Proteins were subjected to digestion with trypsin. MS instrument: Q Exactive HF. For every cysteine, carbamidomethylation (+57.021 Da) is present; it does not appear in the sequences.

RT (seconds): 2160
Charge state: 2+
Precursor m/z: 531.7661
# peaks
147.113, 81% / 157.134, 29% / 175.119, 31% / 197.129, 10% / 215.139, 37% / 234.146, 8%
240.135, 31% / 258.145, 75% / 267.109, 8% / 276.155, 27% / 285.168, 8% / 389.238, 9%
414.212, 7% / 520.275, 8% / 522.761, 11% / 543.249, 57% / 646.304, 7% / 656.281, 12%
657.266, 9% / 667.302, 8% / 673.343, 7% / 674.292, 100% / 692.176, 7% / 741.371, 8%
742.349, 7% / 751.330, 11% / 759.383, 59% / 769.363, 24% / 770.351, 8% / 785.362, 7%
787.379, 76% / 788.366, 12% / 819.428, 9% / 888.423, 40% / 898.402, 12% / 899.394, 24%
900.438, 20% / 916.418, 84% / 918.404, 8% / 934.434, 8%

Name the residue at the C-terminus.
K, that is, lysine.

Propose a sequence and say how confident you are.
QREEMLEK (0.99)

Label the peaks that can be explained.
147.113 y1, 258.145 y2-H2O, 276.155 y2, 285.168 b2, 389.238 y3, 414.212 b3, 520.275 y4, 522.761 precursor-H2O 2+, 543.249 b4, 656.281 b5-H2O, 657.266 b5-NH3, 674.292 b5, 759.383 a6, 769.363 b6-H2O, 770.351 b6-NH3, 787.379 b6, 888.423 a7, 898.402 b7-H2O, 899.394 b7-NH3, 916.418 b7

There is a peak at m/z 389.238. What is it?
It is y3 at m/z 389.238: the last 3 residues (LEK), charge 1+.

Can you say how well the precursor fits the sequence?
Compared with the calculated m/z (531.7660), the error amounts to +0.1 ppm.

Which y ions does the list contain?
y1, y2, y3 and y4.

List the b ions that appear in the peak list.
b2, b3, b4, b5, b6 and b7.